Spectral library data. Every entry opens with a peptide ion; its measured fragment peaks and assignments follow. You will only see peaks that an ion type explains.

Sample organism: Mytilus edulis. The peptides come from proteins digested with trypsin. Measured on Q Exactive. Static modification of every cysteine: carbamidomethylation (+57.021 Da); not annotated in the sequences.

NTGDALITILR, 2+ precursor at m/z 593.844
86.097	71	imm(L/I)
87.055	9	a1
88.039	14	imm(D)
158.092	4	y1-NH3
159.077	4	int(TG)
175.118	33	y1
187.072	6	int(DA)
187.143	3	int(IT-CO)
188.103	42	a2
198.087	7	b2-H2O
199.070	9	b2-NH3
215.138	4	int(IT)
216.098	36	b2
244.093	3	int(GDA)
255.110	4	b3-H2O
256.091	4	b3-NH3
271.176	8	y2-NH3
274.102	8	int(TGD)
288.202	10	y2
345.138	4	int(TGDA)
370.136	7	b4-H2O
371.119	11	b4-NH3
388.144	4	b4
401.286	9	y3
441.173	4	b5-H2O
502.333	52	y4
555.236	3	b6-NH3
615.417	79	y5
728.502	40	y6
799.537	54	y7
914.568	31	y8
953.573	3	y9-H2O
971.585	100	y9
Estimated confidence: 0.99